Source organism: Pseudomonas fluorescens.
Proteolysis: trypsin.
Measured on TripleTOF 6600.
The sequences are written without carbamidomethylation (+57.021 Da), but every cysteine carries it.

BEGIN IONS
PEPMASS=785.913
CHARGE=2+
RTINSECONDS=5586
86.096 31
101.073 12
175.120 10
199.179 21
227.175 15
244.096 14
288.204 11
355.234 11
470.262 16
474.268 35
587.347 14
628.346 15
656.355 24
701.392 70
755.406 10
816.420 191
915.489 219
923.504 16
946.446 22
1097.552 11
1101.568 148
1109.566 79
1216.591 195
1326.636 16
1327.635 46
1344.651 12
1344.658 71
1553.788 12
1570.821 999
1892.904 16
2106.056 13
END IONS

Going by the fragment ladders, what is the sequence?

The neutral mass is 1569.811 Da for the 2+ precursor at m/z 785.913.

y ions, from the C-terminus, starting at water plus a proton (19.018):
y1 175.120: +156.102 = R
y2 288.204: +113.084 = L/I
y? 474.268: +186.064 = possibly W, or A + D, or E + G
y? 587.347: +113.079 = L/I
y? 701.392: +114.045 = N
y? 816.420: +115.028 = D
y? 915.489: +99.069 = V
y? 1101.568: +186.079 = W
y? 1216.591: +115.023 = D
y? 1344.651: +128.060 = Q
Spacing between the final y ion and MH+: 226.17 = a mass that would fit L/I + L/I

b ladder, starting at 1.007 for a proton, read from the N-terminus:
b2 227.175: +226.168 = a mass that would fit L/I + L/I
b3 355.234: +128.059 = Q
b4 470.262: +115.028 = D
b6 755.406: +285.144 = possibly E + R, or V + W
b? 1097.552: +342.146 = a stretch that the mass alone does not identify

Partial sequence: <gap 226.168>QDWVDNL<gap 186.064>LR. Any L could be I.

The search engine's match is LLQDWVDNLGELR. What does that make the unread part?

Gap 226.168 -> LL (226.168)
Gap 186.064 -> GE (186.064)
The whole peptide comes to 1569.815 Da, against 1569.811 measured.

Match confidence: high, 99%
Fragment matches: 175.120 = y1, 288.204 = y2, 474.268 = y4, 587.347 = y5, 701.392 = y6, 816.420 = y7, 915.489 = y8, 1101.568 = y9, 1216.591 = y10, 1344.651 = y11, 227.175 = b2, 355.234 = b3, 470.262 = b4, 755.406 = b6, 1097.552 = b9, 1326.636 = y11-H2O, 1327.635 = y11-NH3, 199.179 = a2, 1570.821 = p, 86.096 = imm L/I